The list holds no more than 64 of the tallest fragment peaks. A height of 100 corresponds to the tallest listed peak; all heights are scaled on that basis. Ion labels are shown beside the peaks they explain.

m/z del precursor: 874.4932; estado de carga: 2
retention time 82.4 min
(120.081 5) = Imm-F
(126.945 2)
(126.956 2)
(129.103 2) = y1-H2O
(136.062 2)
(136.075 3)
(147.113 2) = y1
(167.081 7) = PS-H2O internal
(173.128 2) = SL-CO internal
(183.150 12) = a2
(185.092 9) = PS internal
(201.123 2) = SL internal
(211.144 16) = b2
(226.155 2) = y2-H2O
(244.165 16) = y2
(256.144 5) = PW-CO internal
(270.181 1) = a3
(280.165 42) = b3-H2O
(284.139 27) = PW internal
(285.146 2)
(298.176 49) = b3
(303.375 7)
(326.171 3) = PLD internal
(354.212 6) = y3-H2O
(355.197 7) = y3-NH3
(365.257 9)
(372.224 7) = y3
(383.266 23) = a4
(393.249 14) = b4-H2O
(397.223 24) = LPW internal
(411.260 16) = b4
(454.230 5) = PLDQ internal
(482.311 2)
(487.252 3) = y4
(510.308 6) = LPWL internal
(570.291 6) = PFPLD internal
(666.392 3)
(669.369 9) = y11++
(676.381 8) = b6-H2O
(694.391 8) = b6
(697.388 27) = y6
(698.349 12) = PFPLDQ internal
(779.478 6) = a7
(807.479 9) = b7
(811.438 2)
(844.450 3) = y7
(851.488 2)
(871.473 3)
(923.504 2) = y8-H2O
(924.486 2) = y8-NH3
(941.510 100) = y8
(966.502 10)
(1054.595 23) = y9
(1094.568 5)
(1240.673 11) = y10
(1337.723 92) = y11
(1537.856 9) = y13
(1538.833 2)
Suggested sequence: LPSLPWLPFPLDQPK [firm, 99%]
Chemical formula: C87H130N18O20; Monoisotopic mass: 1746.9709 Da; Error: +0.6 ppm; Cleavages seen: 12 of 14; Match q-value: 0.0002; Protein: Protein NPC2-like (Npc2a, A0A2B4SA10); Position in protein: 86-100

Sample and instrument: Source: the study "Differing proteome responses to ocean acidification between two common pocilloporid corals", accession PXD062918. The sample is from Stylophora pistillata. Conditions of this sample: material: whole body tissue; treatment: seawater pCO2 ~940 ppm; time: 62 days; medium: seawater at 28 C; method: Q Exactive HF, label-free. Proteolytic enzyme: trypsin. Method used for fragmentation: HCD.